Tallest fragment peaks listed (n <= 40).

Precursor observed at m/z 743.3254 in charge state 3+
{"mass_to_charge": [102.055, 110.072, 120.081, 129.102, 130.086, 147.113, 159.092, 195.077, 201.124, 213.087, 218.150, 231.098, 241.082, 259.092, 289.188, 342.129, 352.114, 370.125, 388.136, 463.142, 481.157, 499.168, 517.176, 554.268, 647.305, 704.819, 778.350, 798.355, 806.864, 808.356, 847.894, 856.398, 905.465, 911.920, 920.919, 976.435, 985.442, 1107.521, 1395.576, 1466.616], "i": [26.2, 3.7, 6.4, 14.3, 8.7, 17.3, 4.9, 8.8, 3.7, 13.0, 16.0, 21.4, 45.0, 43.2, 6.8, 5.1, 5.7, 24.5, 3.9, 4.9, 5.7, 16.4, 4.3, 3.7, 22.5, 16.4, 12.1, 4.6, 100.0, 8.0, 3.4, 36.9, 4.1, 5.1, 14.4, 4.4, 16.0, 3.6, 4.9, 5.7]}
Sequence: EEEEVGFDWSDRNTNMAAK, 99%
PTMs: none
Elemental formula: C93H138N26O36S
Theoretical neutral mass: 2226.9488 Da
Precursor error: +2.5 ppm
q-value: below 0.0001
From protein: Plectin (Plec, Q9QXS1)
Protein positions: 781-799
Taxon: Mus musculus
Measured neutral mass: 2226.954 Da
Residues the ladder does not order: S10-D11, R12-M16
Peak annotations: 806.864 (y_14^2+); 241.082 (b_2-H2O); 259.092 (b_2); 856.398 (y_15^2+); 102.055 (a_1); 370.125 (b_3-H2O); 647.305 (y_11^2+); 231.098 (a_2); 147.113 (y_1); 704.819 (y_12^2+); 499.168 (b_4-H2O); 218.150 (y_2); 985.442 (y_17^2+); 920.919 (y_16^2+); 129.102 (y_1-H2O); 778.350 (y_13^2+); 130.086 (y_1-NH3); 289.188 (y_3); 120.081 (imm. F); 911.920 (y_16-H2O^2+); 159.092 (imm. W); 798.355 (y_14-NH3^2+); 976.435 (y_17-H2O^2+); 517.176 (b_4); 905.465 (y_8); 388.136 (b_3); 201.124 (y_2-NH3); 554.268 (y_10^2+); 1107.521 (y_10)

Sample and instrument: Taxon: Mus musculus. Conditions of this sample: strain: C57BL/10J; extract: SDS lysate, MED FASP LysC and trypsin digest. Protein cleavage by trypsin. For these measurements the instrument was Q Exactive HF and fragmentation was done by HCD.